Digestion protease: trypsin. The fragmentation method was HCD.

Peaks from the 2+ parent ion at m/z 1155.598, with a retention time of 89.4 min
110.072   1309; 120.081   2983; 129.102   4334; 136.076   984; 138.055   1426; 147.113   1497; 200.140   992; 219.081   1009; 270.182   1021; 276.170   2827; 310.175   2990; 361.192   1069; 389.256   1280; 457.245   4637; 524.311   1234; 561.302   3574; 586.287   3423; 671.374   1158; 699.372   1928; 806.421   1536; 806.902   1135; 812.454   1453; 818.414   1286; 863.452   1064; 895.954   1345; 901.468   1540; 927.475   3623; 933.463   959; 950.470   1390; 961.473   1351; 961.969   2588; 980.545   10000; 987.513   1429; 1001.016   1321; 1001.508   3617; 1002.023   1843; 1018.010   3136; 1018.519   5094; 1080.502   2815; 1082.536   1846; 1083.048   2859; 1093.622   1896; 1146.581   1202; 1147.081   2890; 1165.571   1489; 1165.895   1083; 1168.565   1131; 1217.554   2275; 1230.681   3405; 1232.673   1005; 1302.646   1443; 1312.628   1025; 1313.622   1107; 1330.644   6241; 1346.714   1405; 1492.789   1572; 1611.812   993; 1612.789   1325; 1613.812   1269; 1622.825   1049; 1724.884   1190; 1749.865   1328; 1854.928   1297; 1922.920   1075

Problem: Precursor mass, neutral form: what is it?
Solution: The m/z less the proton mass (1.00728), all multiplied by 2, is 2309.181 Da.

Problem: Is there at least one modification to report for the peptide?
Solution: No, nothing to report.

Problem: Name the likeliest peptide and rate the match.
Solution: FKIGDQEFDHLPALLEFYK
Match probability: 99%
Other contenders: n/a

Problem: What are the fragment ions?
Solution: 147.113 y1 | 310.175 y2 | 457.245 y3 | 586.287 y4 | 699.372 y5 | 812.454 y6 | 980.545 y8 | 1093.622 y9 | 1230.681 y10 | 1492.789 y12 | 1749.865 y14 | 961.473 y16^2 | 1018.010 y17^2 | 276.170 b2 | 389.256 b3 | 561.302 b5 | 818.414 b7 | 1080.502 b9 | 1217.554 b10 | 1330.644 b11 | 1611.812 b14 | 806.421 b14^2 | 1724.884 b15 | 927.475 b16^2 | 1001.016 b17^2 | 1082.536 b18^2 | 129.102 y1-18 | 1312.628 b11-18 | 1313.622 b11-17 | 1302.646 a11 | 1146.581 parent-18^2 | 1147.081 parent-17^2 | 524.311 internal PALLE | 671.374 internal PALLEF | 110.072 imm(H) | 120.081 imm(F) | 136.076 imm(Y) | 961.969 y16^2 iso1 | 1018.519 y17^2 iso1

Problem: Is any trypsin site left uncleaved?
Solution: 1 (after K2).